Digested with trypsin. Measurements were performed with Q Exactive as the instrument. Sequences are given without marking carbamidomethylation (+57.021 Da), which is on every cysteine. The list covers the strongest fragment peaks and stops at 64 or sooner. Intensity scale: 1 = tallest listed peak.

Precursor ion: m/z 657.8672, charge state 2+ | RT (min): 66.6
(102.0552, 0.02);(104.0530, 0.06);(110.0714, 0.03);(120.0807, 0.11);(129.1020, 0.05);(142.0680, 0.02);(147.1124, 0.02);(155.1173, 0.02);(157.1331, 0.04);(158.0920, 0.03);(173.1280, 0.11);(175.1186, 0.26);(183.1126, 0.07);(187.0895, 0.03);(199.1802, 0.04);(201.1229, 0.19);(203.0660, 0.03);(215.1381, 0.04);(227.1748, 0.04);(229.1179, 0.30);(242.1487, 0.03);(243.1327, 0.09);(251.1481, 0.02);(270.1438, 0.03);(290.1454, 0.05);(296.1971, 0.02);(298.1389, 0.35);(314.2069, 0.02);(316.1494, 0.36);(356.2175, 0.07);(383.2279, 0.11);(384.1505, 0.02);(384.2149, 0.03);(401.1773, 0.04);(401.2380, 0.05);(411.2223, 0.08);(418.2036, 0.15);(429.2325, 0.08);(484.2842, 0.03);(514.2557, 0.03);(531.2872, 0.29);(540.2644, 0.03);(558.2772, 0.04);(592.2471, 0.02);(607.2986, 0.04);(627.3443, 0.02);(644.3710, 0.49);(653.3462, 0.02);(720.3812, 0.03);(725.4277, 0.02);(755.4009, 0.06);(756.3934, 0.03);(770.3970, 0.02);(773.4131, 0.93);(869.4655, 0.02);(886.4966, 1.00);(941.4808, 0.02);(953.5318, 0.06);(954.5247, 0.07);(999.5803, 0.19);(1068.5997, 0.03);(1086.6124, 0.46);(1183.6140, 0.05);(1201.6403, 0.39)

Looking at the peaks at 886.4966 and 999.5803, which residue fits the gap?
The gap comes to 113.0837. The residue that fits is leucine or isoleucine (L/I), residue mass 113.0841.

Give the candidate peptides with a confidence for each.
1) IDSLLELLQDR	firm, 99%

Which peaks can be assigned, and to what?
102.0552,imm. E
158.0920,y1-NH3
175.1186,y1
199.1802,internal LL-CO
201.1229,a2
203.0660,internal DS
215.1381,internal LE-CO
227.1748,internal LL
229.1179,b2
242.1487,internal LQ
243.1327,internal LE
290.1454,y2
296.1971,internal SLL-H2O
298.1389,b3-H2O
314.2069,internal SLL
316.1494,b3
356.2175,internal LLE
401.1773,y3-NH3
401.2380,a4
411.2223,b4-H2O
418.2036,y3
429.2325,b4
514.2557,y4-NH3
531.2872,y4
627.3443,y5-NH3
644.3710,y5
653.3462,b6-H2O
755.4009,y6-H2O
756.3934,y6-NH3
773.4131,y6
869.4655,y7-NH3
886.4966,y7
999.5803,y8
1068.5997,y9-H2O
1086.6124,y9
1201.6403,y10

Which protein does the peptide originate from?
Coiled-coil domain-containing protein 141 (Ccdc141, E9Q8Q6), residues 220 to 230.

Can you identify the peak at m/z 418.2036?
Peak m/z 418.2036 -> y3: the last 3 residues (QDR), charge 1+.

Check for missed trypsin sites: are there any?
It has none.

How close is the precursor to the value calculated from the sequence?
Referenced to the computed m/z of 657.8668, the error is +0.6 ppm.